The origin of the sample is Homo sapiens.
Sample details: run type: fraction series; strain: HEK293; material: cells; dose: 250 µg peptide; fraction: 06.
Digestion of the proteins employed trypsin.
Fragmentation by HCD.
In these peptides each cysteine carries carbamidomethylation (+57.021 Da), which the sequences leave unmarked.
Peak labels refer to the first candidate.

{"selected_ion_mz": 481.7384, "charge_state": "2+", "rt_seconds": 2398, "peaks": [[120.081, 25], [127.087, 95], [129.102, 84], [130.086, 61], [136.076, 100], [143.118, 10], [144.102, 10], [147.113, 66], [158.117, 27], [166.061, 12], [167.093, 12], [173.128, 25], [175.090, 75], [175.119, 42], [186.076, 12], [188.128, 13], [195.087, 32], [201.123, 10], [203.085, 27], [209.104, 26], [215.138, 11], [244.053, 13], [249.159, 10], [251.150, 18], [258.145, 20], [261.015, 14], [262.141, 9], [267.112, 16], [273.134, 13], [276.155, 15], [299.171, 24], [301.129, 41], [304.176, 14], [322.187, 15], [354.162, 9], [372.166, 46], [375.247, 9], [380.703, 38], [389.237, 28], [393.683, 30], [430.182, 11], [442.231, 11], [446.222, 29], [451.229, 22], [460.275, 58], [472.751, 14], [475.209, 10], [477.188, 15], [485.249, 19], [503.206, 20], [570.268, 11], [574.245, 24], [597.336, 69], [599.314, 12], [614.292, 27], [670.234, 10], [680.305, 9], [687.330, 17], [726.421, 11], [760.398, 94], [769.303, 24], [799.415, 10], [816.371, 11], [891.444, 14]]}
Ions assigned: 147.113 -> y1 +K, 276.155 -> y2 +E, 389.237 -> y3 +L, 460.275 -> y4 +A, 597.336 -> y5 +H, 299.171 -> y5++, 760.398 -> y6 +Y, 380.703 -> y6++, 891.444 -> y7 +M, 446.222 -> y7++, 203.085 -> b2 +AM, 503.206 -> b4 +YH, 574.245 -> b5 +A, 687.330 -> b6 +L, 816.371 -> b7 +E, 129.102 -> y1-H2O, 130.086 -> y1-NH3, 258.145 -> y2-H2O, 175.090 -> a2, 475.209 -> a4, 209.104 -> int. HA, 273.134 -> int. YH-CO, 301.129 -> int. YH, 322.187 -> int. HAL, 372.166 -> int. YHA, 451.229 -> int. HALE, 485.249 -> int. YHAL, 136.076 -> immonium Y
Candidates:
#1 AMYHALEK, probability 99%
PTMs: none
Formula: C43H67N11O12S
Intensity explained: 62%
Protein: DNA (cytosine-5)-methyltransferase 3B (DNMT3B, Q9UBC3)
Position in protein: 301-308
Protein's organism: Homo sapiens